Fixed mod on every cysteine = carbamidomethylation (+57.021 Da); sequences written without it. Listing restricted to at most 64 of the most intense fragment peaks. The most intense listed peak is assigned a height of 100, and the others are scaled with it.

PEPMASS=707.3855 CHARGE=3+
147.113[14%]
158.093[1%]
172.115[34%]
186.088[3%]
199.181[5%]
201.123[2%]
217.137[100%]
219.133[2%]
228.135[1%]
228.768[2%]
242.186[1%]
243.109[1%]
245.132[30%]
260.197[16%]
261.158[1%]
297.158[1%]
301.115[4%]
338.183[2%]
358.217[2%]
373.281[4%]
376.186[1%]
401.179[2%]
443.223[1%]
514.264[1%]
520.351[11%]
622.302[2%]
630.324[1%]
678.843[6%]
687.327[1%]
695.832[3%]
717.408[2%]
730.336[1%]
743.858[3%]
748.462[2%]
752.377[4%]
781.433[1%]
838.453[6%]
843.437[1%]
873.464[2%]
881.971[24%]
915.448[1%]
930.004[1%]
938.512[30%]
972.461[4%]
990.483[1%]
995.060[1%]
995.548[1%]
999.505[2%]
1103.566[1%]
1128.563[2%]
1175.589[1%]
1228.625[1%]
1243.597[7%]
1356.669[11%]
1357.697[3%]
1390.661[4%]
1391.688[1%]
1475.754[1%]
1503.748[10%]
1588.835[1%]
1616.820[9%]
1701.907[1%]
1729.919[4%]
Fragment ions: 147.113 is y1; 260.197 is y2; 373.281 is y3; 520.351 is y4; 748.462 is y6; 717.408 is y12 2+; 781.433 is y13 2+; 838.453 is y14 2+; 881.971 is y15 2+; 938.512 is y16 2+; 995.060 is y17 2+; 245.132 is b2; 358.217 is b3; 242.186 is y2-H2O; 873.464 is y15-NH3 2+; 930.004 is y16-NH3 2+; 217.137 is a2; 201.123 is internal IS; 243.109 is internal NQ; 261.158 is internal FL; 376.186 is internal LDF; 401.179 is internal RED; 443.223 is internal ISNQ; 514.264 is internal REDL
Possible peptides:
* MIISNQAITREDLDFLIK (0.99)
Modified residues: none
Formula: C94H158N24O29S
Bonds covered: 11 of 17
Protein: Glutamate decarboxylase 1 (unc-25, G5EDB7)
Taxon: Caenorhabditis elegans
Observed mass: 2119.135 Da
Order taken from the database: A7-D12, L13-D14

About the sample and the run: The biological source of the sample is Caenorhabditis elegans. Sample conditions: material: whole animals, neuronal proteins labelled by TurboID; genotype: pan-neuronal pkc-1(A160E) gain of function; pan-neuronal TurboID; time: young adult; extract: streptavidin-enriched proteins, total peptides. Proteins were proteolysed with trypsin. Mass spectrometer Q Exactive HF, fragmentation HCD.